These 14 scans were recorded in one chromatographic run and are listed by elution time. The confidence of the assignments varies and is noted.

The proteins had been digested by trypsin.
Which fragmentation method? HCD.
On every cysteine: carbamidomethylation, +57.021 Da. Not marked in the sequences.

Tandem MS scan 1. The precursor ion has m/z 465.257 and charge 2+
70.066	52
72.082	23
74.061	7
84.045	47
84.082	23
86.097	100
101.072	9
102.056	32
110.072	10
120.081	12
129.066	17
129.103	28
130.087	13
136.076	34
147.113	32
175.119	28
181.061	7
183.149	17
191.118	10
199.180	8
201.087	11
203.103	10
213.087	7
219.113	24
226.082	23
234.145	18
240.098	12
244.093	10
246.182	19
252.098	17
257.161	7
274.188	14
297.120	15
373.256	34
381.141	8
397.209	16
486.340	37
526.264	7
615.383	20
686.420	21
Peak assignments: 175.119 y(1) +R, 274.188 y(2) +V, 373.256 y(3) +V, 486.340 y(4) +I, 615.383 y(5) +E, 686.420 y(6) +A, 244.093 b(2) +EN, 257.161 y(2)-NH3, 226.082 b(2)-H2O, 297.120 b(3)-H2O, 102.056 a(1), 201.087 int(AE), 72.082 immonium V, 84.045 immonium E-H2O, 86.097 immonium L/I
Match: ENAEIVVR (0.99)
Calculated mass: 928.4978 Da; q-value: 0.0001; Order taken from the database: E1-N2

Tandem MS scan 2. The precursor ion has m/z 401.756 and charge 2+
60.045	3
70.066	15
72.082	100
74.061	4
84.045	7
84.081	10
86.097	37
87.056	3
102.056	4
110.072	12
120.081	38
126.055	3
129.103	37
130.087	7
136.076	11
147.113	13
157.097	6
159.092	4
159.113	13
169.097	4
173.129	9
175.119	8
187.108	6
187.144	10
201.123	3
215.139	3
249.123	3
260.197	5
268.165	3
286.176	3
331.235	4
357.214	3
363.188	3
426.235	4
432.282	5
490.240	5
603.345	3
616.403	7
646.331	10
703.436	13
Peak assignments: 147.113 y(1) +K, 260.197 y(2) +L, 331.235 y(3) +A, 432.282 y(4) +T, 616.403 y(6) +AL, 703.436 y(7) +S, 187.108 b(2) +VS, 129.103 y(1)-H2O, 130.087 y(1)-NH3, 169.097 b(2)-H2O, 159.113 a(2), 187.144 int(LT-CO), 215.139 int(LT), 268.165 int(ALT-H2O), 286.176 int(ALT), 357.214 int(ALTA), 60.045 immonium S, 72.082 immonium V, 74.061 immonium T, 84.081 immonium K-NH3, 86.097 immonium L/I
Match: VSALTALK (0.99)
Calculated mass: 801.4960 Da; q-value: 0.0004; Order taken from the database: A3-L4

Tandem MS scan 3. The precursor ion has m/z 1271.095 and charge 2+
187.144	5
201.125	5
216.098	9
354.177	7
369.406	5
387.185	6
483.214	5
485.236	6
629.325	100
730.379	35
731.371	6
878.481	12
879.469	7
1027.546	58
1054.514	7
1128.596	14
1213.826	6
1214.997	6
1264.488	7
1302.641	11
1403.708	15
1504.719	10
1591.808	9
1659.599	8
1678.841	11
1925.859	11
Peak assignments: 629.325 y(5), 730.379 y(6) +T, 1027.546 y(9) +PSL, 1128.596 y(10) +T, 1302.641 y(12) +SS, 1403.708 y(13) +T, 1504.719 y(14) +T, 1591.808 y(15) +S, 1678.841 y(16) +S, 201.125 b(2) +SL, 387.185 y(3)-NH3, 485.236 b(5)-H2O, 216.098 int(SQ), 354.177 int(PQQ)
Match: SLSQSSSDASSTTSSTPSLTPQQEK (0.90)
Calculated mass: 2540.1726 Da; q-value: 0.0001; Order taken from the database: S1-L2, S3-A9, P17-L19, P21-K25

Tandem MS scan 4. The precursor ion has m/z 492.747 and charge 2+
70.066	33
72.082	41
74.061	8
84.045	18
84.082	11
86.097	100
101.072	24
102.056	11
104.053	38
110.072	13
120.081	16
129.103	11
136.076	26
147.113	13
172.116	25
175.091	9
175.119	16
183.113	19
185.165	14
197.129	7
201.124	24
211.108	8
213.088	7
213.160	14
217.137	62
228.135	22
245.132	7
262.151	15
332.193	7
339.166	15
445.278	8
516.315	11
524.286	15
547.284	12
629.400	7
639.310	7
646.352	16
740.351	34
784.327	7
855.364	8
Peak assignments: 175.119 y(1) +R, 524.286 y(4) +TTF, 639.310 y(5) +D, 740.351 y(6) +T, 245.132 b(2) +MI, 217.137 a(2), 74.061 immonium T, 86.097 immonium L/I, 104.053 immonium M, 120.081 immonium F
Match: MITDTTFR (0.98)
Calculated mass: 983.4746 Da; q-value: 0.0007; Order taken from the database: M1-I2, T5-F7

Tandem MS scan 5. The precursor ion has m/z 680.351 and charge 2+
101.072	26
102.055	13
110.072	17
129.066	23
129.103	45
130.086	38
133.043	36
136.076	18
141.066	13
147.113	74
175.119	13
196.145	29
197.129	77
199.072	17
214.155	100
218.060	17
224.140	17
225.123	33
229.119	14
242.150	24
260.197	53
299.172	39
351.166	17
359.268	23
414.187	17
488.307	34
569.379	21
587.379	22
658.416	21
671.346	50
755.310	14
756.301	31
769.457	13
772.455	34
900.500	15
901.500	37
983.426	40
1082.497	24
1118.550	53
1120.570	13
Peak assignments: 147.113 y(1) +K, 260.197 y(2) +I, 359.268 y(3) +V, 488.307 y(4) +E, 587.379 y(5) +V, 658.416 y(6) +A, 772.455 y(7) +N, 901.500 y(8) +E, 1118.550 y(10) +GC, 242.150 b(2) +QL, 299.172 b(3) +G, 129.103 y(1)-H2O, 130.086 y(1)-NH3, 224.140 b(2)-H2O, 225.123 b(2)-NH3, 755.310 b(7)-H2O, 756.301 b(7)-NH3, 983.426 b(9)-H2O, 1082.497 b(10)-H2O, 101.072 a(1), 214.155 a(2), 671.346 prec-H2O(2+), 218.060 int(GC), 229.119 int(VE), 102.055 immonium E, 133.043 immonium C(cam)
Match: QLGCENAVEVIK (0.99)
Calculated mass: 1358.6864 Da; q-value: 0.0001; Order taken from the database: Q1-L2

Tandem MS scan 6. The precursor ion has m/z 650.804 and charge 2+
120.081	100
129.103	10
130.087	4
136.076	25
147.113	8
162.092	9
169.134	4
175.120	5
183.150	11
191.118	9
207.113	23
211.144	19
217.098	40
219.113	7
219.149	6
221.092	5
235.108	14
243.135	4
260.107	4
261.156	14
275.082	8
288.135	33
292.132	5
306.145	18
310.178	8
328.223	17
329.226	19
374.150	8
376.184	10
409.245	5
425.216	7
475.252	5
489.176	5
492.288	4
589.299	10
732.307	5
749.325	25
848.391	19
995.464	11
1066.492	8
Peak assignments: 147.113 y(1) +K, 261.156 y(2) +N, 376.184 y(3) +D, 475.252 y(4) +V, 589.299 y(5) +N, 749.325 y(6) +C, 848.391 y(7) +V, 995.464 y(8) +F, 1066.492 y(9) +A, 235.108 b(2) +FS, 306.145 b(3) +A, 129.103 y(1)-H2O, 130.087 y(1)-NH3, 732.307 y(6)-NH3, 217.098 b(2)-H2O, 288.135 b(3)-H2O, 207.113 a(2), 191.118 int(AF-CO), 219.113 int(AF), 260.107 int(VC), 275.082 int(CN), 374.150 int(VCN), 489.176 int(CNVD), 120.081 immonium F
Match: FSAFVCNVDNK (0.99)
Calculated mass: 1299.5918 Da; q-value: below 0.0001; Order taken from the database: F1-S2

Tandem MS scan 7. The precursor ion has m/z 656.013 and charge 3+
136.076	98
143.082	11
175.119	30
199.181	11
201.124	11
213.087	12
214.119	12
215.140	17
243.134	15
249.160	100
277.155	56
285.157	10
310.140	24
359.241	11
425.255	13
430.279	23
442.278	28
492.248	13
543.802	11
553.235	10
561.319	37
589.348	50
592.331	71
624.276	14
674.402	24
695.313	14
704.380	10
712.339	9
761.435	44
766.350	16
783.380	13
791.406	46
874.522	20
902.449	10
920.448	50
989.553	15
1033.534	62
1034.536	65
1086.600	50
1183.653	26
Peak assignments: 175.119 y(1) +R, 359.241 y(3) +LA, 430.279 y(4) +A, 561.319 y(5) +M, 674.402 y(6) +L, 761.435 y(7) +S, 874.522 y(8) +L, 989.553 y(9) +D, 1086.600 y(10) +P, 543.802 y(10)(2+), 1183.653 y(11) +P, 592.331 y(11)(2+), 143.082 b(2) +AA, 214.119 b(3) +A, 285.157 b(4) +A, 712.339 b(9), 783.380 b(10) +A, 624.276 b(8)-NH3, 695.313 b(9)-NH3, 766.350 b(10)-NH3, 310.140 int(PPD)
Match: AAAAANNGAAPPDLSLMALAR (0.99)
Calculated mass: 1965.0102 Da; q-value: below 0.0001; Order taken from the database: A5-A9, L19-A20

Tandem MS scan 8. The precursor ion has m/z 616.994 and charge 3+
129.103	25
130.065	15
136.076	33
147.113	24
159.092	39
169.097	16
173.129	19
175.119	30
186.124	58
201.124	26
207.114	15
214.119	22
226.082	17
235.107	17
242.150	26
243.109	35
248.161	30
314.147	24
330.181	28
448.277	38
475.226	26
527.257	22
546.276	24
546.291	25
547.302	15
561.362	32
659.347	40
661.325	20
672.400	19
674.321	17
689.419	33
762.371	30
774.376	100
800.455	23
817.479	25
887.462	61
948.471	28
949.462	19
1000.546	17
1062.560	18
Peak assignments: 147.113 y(1) +K, 248.161 y(2) +T, 448.277 y(4) +SL, 561.362 y(5) +L, 689.419 y(6) +Q, 817.479 y(7) +Q, 1062.560 y(9) +NM, 214.119 b(2) +NV, 527.257 b(5) +NQA, 674.321 b(6) +F, 129.103 y(1)-H2O, 800.455 y(7)-NH3, 186.124 a(2), 314.147 int(NQA)
Match: NVNQAFLNMQQLSLTK (0.99)
Calculated mass: 1847.9564 Da; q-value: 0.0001; Order taken from the database: N1-V2, N3-A5, N8-M9, S13-L14

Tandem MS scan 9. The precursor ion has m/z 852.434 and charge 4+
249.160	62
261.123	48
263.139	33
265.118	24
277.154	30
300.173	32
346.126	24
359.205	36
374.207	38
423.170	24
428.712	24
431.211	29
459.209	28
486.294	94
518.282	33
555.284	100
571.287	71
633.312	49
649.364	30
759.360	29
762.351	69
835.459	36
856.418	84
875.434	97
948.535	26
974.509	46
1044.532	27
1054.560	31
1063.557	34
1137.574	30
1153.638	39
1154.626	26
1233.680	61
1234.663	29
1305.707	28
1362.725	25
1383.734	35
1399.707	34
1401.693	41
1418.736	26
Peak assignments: 359.205 y(3) +SPR, 571.287 y(5) +PD, 759.360 y(7) +ST, 856.418 y(8) +P, 428.712 y(8)(2+), 1383.734 y(13), 277.154 b(2) +YL, 249.160 a(2)
Match: YLYTMTDHQTLVLYSGHPLGLFPSTPDSPR (0.60); alternatively something else (0.40)

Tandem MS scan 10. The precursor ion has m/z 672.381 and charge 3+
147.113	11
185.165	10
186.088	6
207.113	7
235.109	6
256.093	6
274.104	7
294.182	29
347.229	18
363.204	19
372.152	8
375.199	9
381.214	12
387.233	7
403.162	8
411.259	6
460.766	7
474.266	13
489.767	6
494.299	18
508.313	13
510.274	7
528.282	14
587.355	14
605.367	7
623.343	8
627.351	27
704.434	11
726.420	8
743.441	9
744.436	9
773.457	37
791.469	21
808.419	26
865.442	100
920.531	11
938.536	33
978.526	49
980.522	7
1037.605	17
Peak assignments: 147.113 y(1) +K, 347.229 y(3) +SL, 494.299 y(4) +F, 623.343 y(5) +E, 808.419 y(7) +GQ, 865.442 y(8) +G, 978.526 y(9) +I, 489.767 y(9)(2+), 411.259 b(4), 508.313 b(5) +P, 605.367 b(6) +P, 704.434 b(7) +V, 791.469 b(8) +S, 938.536 b(9) +F, 1037.605 b(10) +V, 587.355 b(6)-H2O, 773.457 b(8)-H2O, 920.531 b(9)-H2O, 186.088 int(GQ), 207.113 int(SF-CO), 235.109 int(SF), 294.182 int(PPV), 372.152 int(GGQE), 381.214 int(PPVS), 528.282 int(PPVSF), 627.351 int(PPVSFV)
Match: VPTLPPVSFVIGGQEFSLK (0.98)
Calculated mass: 2014.1139 Da; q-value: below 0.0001; Order taken from the database: V1-L4, G13-Q14, S17-L18

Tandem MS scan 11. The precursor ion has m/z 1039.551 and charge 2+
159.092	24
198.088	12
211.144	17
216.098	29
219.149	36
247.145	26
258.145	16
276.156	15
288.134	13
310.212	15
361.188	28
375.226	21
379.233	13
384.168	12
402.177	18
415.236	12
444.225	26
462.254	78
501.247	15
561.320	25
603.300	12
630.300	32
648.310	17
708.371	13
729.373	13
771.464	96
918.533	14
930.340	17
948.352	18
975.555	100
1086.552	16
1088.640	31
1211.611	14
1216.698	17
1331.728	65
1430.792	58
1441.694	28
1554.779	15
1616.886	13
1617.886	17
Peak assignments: 276.156 y(2) +EK, 375.226 y(3) +V, 462.254 y(4) +S, 771.464 y(7) +PLV, 918.533 y(8) +F, 975.555 y(9) +G, 1088.640 y(10) +I, 1216.698 y(11) +Q, 1331.728 y(12) +D, 1430.792 y(13) +V, 1616.886 y(14) +W, 247.145 b(2) +FV, 361.188 b(3) +N, 648.310 b(5) +TW, 258.145 y(2)-H2O, 444.225 b(4)-H2O, 630.300 b(5)-H2O, 729.373 b(6)-H2O, 219.149 a(2), 198.088 int(NT-H2O), 211.144 int(PL), 216.098 int(NT), 288.134 int(TW), 310.212 int(PLV), 384.168 int(NTW-H2O), 402.177 int(NTW), 415.236 int(IGFP), 501.247 int(VNTW), 159.092 immonium W, 1617.886 y(14)+i
Match: FVNTWVDQIGFPLVSVEK (0.99)
Calculated mass: 2077.0884 Da; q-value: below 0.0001; Order taken from the database: F1-V2, P12-V14, E17-K18
Further peaks fit a co-eluting peptide: HCEDFTGTPPPVNLLTENELFFADTVR, 3+, precursor 1040.50. Ions: 708.371 y(6), 948.352 b(8), 1211.611 y(10), 1441.694 y(12), 1554.779 y(13)

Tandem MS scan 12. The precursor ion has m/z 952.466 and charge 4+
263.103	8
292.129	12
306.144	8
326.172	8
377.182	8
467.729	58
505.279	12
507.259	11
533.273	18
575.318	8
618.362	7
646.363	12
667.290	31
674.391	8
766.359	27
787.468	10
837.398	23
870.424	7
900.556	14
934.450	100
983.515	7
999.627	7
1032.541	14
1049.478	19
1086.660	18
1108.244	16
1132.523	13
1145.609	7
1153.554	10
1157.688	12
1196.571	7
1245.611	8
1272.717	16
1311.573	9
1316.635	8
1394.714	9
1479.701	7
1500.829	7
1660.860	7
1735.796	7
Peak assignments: 507.259 y(4), 667.290 y(5) +C, 766.359 y(6) +V, 837.398 y(7) +A, 934.450 y(8) +P, 467.729 y(8)(2+), 1049.478 y(9) +D, 1311.573 y(11) +DF, 1735.796 y(15), 292.129 b(3) +AYG, 533.273 b(6) +AGL, 646.363 b(7) +L, 1153.554 b(12), 505.279 a(6), 618.362 a(7), 263.103 int(DF), 326.172 int(PEV)
Match: AYGAGLLSSFGELQYALSDKPEVVDFDPAVCCVTK (0.90)
Calculated mass: 3805.8219 Da; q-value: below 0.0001; Order taken from the database: A1-G3, A4-L6, S8-E12, L13-K20, P21-V24, D25-F26, C32-K35

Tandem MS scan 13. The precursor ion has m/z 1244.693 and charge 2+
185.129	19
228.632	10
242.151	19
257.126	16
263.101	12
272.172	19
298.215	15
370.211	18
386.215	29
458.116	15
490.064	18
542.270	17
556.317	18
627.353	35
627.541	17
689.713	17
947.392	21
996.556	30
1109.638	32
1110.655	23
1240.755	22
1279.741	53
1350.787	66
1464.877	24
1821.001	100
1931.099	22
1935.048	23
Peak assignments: 272.172 y(2) +PR, 386.215 y(3) +N, 556.317 y(5) +AV, 627.353 y(6) +A, 996.556 y(9) +QQL, 1109.638 y(10) +L, 1279.741 y(12) +AV, 1350.787 y(13) +A, 1821.001 y(17), 1935.048 y(18) +N, 185.129 b(2) +AL, 298.215 b(3) +I, 242.151 int(IQ), 257.126 int(QQ), 370.211 int(IQQ)
Match: ALIQQNPEMLAAVLQQLAAVNPR (0.99)
Calculated mass: 2487.3632 Da; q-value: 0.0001; Order taken from the database: A1-L2, P7-L10, A12-V13, Q15-L17, A19-V20, P22-R23

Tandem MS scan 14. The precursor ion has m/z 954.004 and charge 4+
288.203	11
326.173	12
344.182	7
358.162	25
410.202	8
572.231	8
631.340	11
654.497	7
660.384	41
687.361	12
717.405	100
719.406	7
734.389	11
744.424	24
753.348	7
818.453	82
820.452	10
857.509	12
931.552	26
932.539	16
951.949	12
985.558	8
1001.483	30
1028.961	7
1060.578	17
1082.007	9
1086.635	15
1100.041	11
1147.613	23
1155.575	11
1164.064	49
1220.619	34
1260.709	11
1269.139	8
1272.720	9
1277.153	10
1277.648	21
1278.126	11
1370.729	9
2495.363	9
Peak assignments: 660.384 y(6), 717.405 y(7) +G, 818.453 y(8) +T, 1060.578 y(10) +EI, 1147.613 y(11) +S, 1260.709 y(12) +L, 734.389 b(6), 951.949 b(17)(2+), 1001.483 b(18)(2+) +V, 1164.064 b(21)(2+) +PVE, 1220.619 b(22)(2+) +I, 1277.153 b(23)(2+) +L, 326.173 int(PVE), 344.182 int(EIT), 1277.648 b(23)(2+)+i
Match: VPFNYINEDGTTTALEHVPVEILLSEITGPAAFVR (0.90)
Calculated mass: 3811.9673 Da; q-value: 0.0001; Order taken from the database: V1-I6, N7-H17, P19-E21, E26-I27, P30-R35